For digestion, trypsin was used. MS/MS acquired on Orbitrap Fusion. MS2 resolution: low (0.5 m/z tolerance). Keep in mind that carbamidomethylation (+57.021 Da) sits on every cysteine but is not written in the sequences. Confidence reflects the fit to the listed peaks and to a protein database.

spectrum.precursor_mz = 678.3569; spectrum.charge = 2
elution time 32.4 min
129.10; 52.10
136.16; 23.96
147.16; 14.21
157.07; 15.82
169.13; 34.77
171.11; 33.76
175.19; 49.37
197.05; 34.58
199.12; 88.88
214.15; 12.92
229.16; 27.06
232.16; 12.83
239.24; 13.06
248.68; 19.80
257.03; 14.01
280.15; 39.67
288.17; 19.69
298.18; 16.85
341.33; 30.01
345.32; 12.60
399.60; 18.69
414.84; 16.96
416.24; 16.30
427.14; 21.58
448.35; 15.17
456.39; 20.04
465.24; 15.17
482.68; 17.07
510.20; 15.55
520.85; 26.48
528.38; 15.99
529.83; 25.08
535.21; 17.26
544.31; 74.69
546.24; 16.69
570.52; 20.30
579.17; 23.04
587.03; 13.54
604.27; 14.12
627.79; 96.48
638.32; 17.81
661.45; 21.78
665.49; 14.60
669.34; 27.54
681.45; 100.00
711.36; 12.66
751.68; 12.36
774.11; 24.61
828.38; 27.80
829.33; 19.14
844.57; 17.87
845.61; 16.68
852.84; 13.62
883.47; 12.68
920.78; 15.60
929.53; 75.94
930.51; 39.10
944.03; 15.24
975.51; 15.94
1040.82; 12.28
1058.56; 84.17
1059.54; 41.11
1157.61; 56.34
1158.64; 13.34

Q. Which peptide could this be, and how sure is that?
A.
- TPVETFHGAQLR: 0.99

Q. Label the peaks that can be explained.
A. 157.07 is y1-H2O; 171.11 is a2; 175.19 is y1; 199.12 is b2; 280.15 is b3-H2O; 288.17 is y2; 298.18 is b3; 341.33 is y6²⁺; 414.84 is y7²⁺; 416.24 is y3; 427.14 is b4; 465.24 is y8²⁺; 510.20 is b5-H2O; 528.38 is b5; 529.83 is y9²⁺; 544.31 is y5; 627.79 is y11²⁺; 669.34 is prec-H2O²⁺; 681.45 is y6; 828.38 is y7; 829.33 is y7 M+1; 929.53 is y8; 930.51 is y8 M+1; 1058.56 is y9; 1059.54 is y9 M+1; 1157.61 is y10; 1158.64 is y10 M+1

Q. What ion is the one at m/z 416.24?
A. m/z 416.24 is y3: the last 3 residues (QLR), charge 1+.

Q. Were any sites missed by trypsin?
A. No missed sites.